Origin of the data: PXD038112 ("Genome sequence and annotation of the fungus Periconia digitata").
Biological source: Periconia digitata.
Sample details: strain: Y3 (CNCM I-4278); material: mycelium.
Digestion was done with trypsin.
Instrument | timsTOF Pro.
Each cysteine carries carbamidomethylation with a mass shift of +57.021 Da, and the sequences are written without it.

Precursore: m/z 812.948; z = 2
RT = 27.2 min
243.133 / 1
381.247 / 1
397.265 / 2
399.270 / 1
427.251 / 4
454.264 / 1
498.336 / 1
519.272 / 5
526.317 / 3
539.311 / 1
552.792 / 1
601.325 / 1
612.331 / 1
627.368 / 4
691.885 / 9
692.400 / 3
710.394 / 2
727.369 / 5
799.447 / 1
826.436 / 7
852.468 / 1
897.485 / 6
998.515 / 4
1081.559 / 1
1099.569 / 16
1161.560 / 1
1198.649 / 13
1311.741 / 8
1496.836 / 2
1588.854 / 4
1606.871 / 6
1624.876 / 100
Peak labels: 519.272 (y5); 727.369 (y7); 826.436 (y8); 897.485 (y9); 998.515 (y10); 1099.569 (y11); 1198.649 (y12); 1311.741 (y13); 691.885 (y14(2+)); 243.133 (b2); 427.251 (b4); 526.317 (b5); 627.368 (b6); 799.447 (b8); 1081.559 (y11-H2O); 710.394 (b7-H2O); 1624.876 (p)
Proposed peptides:
1) EIAIVTTAVAHGDLSK, probability 99%
Molecular formula: C71H121N19O24
Matched intensity: 87%
Backbone bonds with an ion: 9 of 15
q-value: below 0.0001
Protein match: histidine kinase (PDIGIT_LOCUS12871, A0A9W4XQ99)
Species: Periconia digitata
Precursor neutral mass: 1623.881 Da
Order taken from the database: E1-I2, A10-H11, G12-K16